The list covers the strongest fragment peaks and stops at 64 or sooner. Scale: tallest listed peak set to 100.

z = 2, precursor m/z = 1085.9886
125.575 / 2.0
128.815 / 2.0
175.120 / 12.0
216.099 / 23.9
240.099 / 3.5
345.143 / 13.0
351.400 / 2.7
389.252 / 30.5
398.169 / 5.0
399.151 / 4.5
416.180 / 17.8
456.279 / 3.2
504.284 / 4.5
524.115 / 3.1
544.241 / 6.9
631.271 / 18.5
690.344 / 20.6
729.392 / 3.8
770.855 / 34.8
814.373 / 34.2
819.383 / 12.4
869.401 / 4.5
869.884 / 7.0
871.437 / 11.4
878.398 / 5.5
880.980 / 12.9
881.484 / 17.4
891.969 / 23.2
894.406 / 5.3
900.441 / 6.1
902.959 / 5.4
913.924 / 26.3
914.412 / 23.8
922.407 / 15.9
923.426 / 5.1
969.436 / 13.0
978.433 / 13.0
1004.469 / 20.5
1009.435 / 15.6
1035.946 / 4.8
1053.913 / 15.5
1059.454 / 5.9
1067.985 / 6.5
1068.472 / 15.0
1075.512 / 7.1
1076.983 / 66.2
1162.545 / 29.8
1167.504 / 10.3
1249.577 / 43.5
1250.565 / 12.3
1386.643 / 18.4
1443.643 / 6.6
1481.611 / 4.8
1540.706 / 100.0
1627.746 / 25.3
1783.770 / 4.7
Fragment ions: 175.120: y1, 216.099: b2, 345.143: b3, 389.252: y3, 398.169: b4-H2O, 399.151: b4-NH3, 416.180: b4, 504.284: y4, 544.241: b5, 631.271: b6, 690.344: y6, 770.855: y15++, 814.373: y16++, 819.383: y7, 869.401: y17-H2O++, 869.884: y17-NH3++, 878.398: y17++, 894.406: a9, 913.924: y18++, 922.407: b9, 969.436: y19-H2O++, 978.433: y19++, 1004.469: y9, 1009.435: b10, 1075.512: y10, 1076.983: precursor-H2O++, 1162.545: y11, 1167.504: b12, 1249.577: y12, 1386.643: y13, 1443.643: y14, 1481.611: b15, 1540.706: y15, 1627.746: y16
Peptide call: SQEAQSPGHSSAGQEGEDTLR (confidence 99%)
Modifications: none
Elemental formula: C85H135N29O38
Theoretical neutral mass: 2169.9523 Da
Error: +4.8 ppm
Bonds covered: 16 of 20
Protein match: Torsin-1A-interacting protein 2 (TOR1AIP2, Q8NFQ8)
Location: 158-178
Precursor neutral mass: 2169.963 Da
Residues whose order the peaks leave open: S1-Q2, G13-Q14, G16-E17, T19-L20

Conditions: The material is from Homo sapiens. Fragmentation by HCD.